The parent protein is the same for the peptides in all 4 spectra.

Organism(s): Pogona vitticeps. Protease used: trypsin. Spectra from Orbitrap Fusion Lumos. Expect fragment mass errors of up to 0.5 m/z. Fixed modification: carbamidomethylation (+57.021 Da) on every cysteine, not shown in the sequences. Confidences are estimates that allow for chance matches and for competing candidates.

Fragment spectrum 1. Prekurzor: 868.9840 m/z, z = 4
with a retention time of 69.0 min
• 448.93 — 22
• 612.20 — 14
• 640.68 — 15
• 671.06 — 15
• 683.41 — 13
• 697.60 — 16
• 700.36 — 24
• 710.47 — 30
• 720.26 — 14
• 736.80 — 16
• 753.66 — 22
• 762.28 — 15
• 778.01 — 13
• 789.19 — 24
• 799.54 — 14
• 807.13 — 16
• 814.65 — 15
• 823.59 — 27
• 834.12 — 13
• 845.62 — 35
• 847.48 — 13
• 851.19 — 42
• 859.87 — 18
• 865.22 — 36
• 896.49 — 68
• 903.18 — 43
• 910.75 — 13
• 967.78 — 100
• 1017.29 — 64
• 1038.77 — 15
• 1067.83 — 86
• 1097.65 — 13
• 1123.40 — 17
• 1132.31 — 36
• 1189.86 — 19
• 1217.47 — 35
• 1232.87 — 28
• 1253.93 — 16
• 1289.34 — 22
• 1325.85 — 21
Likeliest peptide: AIAKGVGIISEGNETVEDIALRLNIPVSQVNPR, probability 99%
Fragment annotation:
• 448.93 — 22 "y8^2+"
• 612.20 — 14 "n/a"
• 640.68 — 15 "n/a"
• 671.06 — 15 "n/a"
• 683.41 — 13 "y6-17"
• 697.60 — 16 "n/a"
• 700.36 — 24 "y6"
• 710.47 — 30 "b8"
• 720.26 — 14 "n/a"
• 736.80 — 16 "n/a"
• 753.66 — 22 "y13^2+"
• 762.28 — 15 "n/a"
• 778.01 — 13 "n/a"
• 789.19 — 24 "y14^2+"
• 799.54 — 14 "y7"
• 807.13 — 16 "n/a"
• 814.65 — 15 "n/a"
• 823.59 — 27 "b9"
• 834.12 — 13 "n/a"
• 845.62 — 35 "y15^2+"
• 847.48 — 13 "n/a"
• 851.19 — 42 "n/a"
• 859.87 — 18 "b25^3+"
• 865.22 — 36 "n/a"
• 896.49 — 68 "y8"
• 903.18 — 43 "y16^2+"
• 910.75 — 13 "n/a"
• 967.78 — 100 "y17^2+"
• 1017.29 — 64 "y18^2+"
• 1038.77 — 15 "n/a"
• 1067.83 — 86 "y19^2+"
• 1097.65 — 13 "n/a"
• 1123.40 — 17 "n/a"
• 1132.31 — 36 "y20^2+"
• 1189.86 — 19 "n/a"
• 1217.47 — 35 "y22^2+"
• 1232.87 — 28 "b24^2+"
• 1253.93 — 16 "n/a"
• 1289.34 — 22 "b25^2+"
• 1325.85 — 21 "y24^2+"

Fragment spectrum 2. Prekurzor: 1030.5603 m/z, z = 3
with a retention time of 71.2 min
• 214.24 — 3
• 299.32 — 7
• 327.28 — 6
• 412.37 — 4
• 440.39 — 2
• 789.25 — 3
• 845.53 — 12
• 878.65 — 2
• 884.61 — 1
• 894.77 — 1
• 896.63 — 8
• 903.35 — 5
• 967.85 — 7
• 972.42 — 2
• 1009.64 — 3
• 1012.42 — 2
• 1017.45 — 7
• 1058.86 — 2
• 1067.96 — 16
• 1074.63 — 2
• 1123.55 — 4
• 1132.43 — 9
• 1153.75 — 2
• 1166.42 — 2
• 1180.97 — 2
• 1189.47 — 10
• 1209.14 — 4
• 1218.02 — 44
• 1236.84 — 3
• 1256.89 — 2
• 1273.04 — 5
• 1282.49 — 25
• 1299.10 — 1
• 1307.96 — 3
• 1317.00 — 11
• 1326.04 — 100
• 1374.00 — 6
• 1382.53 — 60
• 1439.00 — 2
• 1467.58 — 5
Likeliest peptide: GVGIISEGNETVEDIALRLNIPVSQVNPR, probability 99%
Fragment annotation:
• 214.24 — 3 "b3"
• 299.32 — 7 "a4"
• 327.28 — 6 "b4"
• 412.37 — 4 "a5"
• 440.39 — 2 "b5"
• 789.25 — 3 "y14^2+"
• 845.53 — 12 "y15^2+"
• 878.65 — 2 "n/a"
• 884.61 — 1 "n/a"
• 894.77 — 1 "n/a"
• 896.63 — 8 "y8"
• 903.35 — 5 "y16^2+"
• 967.85 — 7 "y17^2+"
• 972.42 — 2 "n/a"
• 1009.64 — 3 "y9"
• 1012.42 — 2 "n/a"
• 1017.45 — 7 "y18^2+"
• 1058.86 — 2 "n/a"
• 1067.96 — 16 "y19^2+"
• 1074.63 — 2 "n/a"
• 1123.55 — 4 "n/a"
• 1132.43 — 9 "y20^2+"
• 1153.75 — 2 "n/a"
• 1166.42 — 2 "n/a"
• 1180.97 — 2 "n/a"
• 1189.47 — 10 "y21^2+"
• 1209.14 — 4 "n/a"
• 1218.02 — 44 "y22^2+"
• 1236.84 — 3 "y11"
• 1256.89 — 2 "n/a"
• 1273.04 — 5 "n/a"
• 1282.49 — 25 "y23^2+"
• 1299.10 — 1 "n/a"
• 1307.96 — 3 "n/a"
• 1317.00 — 11 "y24-18^2+"
• 1326.04 — 100 "y24^2+"
• 1374.00 — 6 "n/a"
• 1382.53 — 60 "y25^2+"
• 1439.00 — 2 "n/a"
• 1467.58 — 5 "y27^2+"

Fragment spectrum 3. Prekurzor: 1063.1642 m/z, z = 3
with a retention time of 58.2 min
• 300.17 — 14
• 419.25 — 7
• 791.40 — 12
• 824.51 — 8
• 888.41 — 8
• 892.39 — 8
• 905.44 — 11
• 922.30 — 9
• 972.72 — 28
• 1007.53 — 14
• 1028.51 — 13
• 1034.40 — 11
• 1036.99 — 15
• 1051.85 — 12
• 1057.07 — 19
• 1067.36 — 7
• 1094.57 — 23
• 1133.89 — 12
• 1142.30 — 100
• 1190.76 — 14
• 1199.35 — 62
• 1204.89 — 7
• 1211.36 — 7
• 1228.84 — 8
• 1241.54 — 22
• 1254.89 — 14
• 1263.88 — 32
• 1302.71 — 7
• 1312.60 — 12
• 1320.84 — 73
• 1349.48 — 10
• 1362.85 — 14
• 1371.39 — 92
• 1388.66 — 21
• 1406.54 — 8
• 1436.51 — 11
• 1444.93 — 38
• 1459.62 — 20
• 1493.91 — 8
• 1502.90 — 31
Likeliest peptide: SPDFTNENPLETRNIAFFSTNCVEGTAR, probability 99%
Fragment annotation:
• 300.17 — 14 "b3"
• 419.25 — 7 "a4"
• 791.40 — 12 "b7"
• 824.51 — 8 "n/a"
• 888.41 — 8 "b8-17 or y8-18"
• 892.39 — 8 "n/a"
• 905.44 — 11 "b8"
• 922.30 — 9 "y16^2+"
• 972.72 — 28 "y17^2+"
• 1007.53 — 14 "y9"
• 1028.51 — 13 "n/a"
• 1034.40 — 11 "y27^3+"
• 1036.99 — 15 "y18^2+"
• 1051.85 — 12 "n/a"
• 1057.07 — 19 "n/a"
• 1067.36 — 7 "n/a"
• 1094.57 — 23 "y10"
• 1133.89 — 12 "n/a"
• 1142.30 — 100 "y20^2+"
• 1190.76 — 14 "n/a"
• 1199.35 — 62 "y21^2+"
• 1204.89 — 7 "n/a"
• 1211.36 — 7 "n/a"
• 1228.84 — 8 "n/a"
• 1241.54 — 22 "y11"
• 1254.89 — 14 "y22-18^2+"
• 1263.88 — 32 "y22^2+"
• 1302.71 — 7 "n/a"
• 1312.60 — 12 "n/a"
• 1320.84 — 73 "y23^2+"
• 1349.48 — 10 "n/a"
• 1362.85 — 14 "n/a"
• 1371.39 — 92 "y24^2+"
• 1388.66 — 21 "y12"
• 1406.54 — 8 "n/a"
• 1436.51 — 11 "n/a"
• 1444.93 — 38 "y25^2+"
• 1459.62 — 20 "y13"
• 1493.91 — 8 "n/a"
• 1502.90 — 31 "n/a"

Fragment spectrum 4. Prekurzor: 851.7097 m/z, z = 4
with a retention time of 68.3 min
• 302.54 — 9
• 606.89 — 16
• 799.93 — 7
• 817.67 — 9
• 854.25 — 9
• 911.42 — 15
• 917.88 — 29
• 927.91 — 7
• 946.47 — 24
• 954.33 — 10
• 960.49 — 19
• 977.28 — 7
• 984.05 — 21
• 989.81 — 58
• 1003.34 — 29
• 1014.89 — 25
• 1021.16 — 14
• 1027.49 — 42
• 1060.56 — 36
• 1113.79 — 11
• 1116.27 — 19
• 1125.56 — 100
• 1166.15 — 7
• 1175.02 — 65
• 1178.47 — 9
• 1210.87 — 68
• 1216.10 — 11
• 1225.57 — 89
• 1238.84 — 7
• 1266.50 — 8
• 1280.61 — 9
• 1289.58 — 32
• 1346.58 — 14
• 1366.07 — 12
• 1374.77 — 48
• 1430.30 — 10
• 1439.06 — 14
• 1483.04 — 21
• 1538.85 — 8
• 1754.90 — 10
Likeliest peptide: GVGIISEGNETVEDIALRLNIPVSQVNPRDAK, probability 98%
Fragment annotation:
• 302.54 — 9 "n/a"
• 606.89 — 16 "n/a"
• 799.93 — 7 "n/a"
• 817.67 — 9 "n/a"
• 854.25 — 9 "y15^2+ or y23-18^3+"
• 911.42 — 15 "n/a"
• 917.88 — 29 "n/a"
• 927.91 — 7 "n/a"
• 946.47 — 24 "y17^2+"
• 954.33 — 10 "y26-18^3+ or y26-17^3+"
• 960.49 — 19 "n/a"
• 977.28 — 7 "n/a"
• 984.05 — 21 "b19^2+"
• 989.81 — 58 "n/a"
• 1003.34 — 29 "n/a"
• 1014.89 — 25 "y9"
• 1021.16 — 14 "n/a"
• 1027.49 — 42 "n/a"
• 1060.56 — 36 "y19^2+"
• 1113.79 — 11 "y10"
• 1116.27 — 19 "n/a"
• 1125.56 — 100 "n/a"
• 1166.15 — 7 "n/a"
• 1175.02 — 65 "n/a"
• 1178.47 — 9 "n/a"
• 1210.87 — 68 "y11"
• 1216.10 — 11 "y22-18^2+"
• 1225.57 — 89 "n/a"
• 1238.84 — 7 "n/a"
• 1266.50 — 8 "n/a"
• 1280.61 — 9 "y23-18^2+"
• 1289.58 — 32 "y23^2+"
• 1346.58 — 14 "y24^2+"
• 1366.07 — 12 "y25-18^2+"
• 1374.77 — 48 "y25^2+"
• 1430.30 — 10 "n/a"
• 1439.06 — 14 "n/a"
• 1483.04 — 21 "y27^2+"
• 1538.85 — 8 "n/a"
• 1754.90 — 10 "n/a"

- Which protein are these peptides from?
  Sodium/potassium-transporting ATPase subunit alpha (ATP1A1, A0ABM5FQV5).

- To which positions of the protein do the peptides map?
  SPDFTNENPLETRNIAFFSTNCVEGTAR (227-254), AIAKGVGIISEGNETVEDIALRLNIPVSQVNPR (625-657), GVGIISEGNETVEDIALRLNIPVSQVNPR (629-657), GVGIISEGNETVEDIALRLNIPVSQVNPRDAK (629-660).

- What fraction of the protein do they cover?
  That is 64 of 1022 residues, so 6%.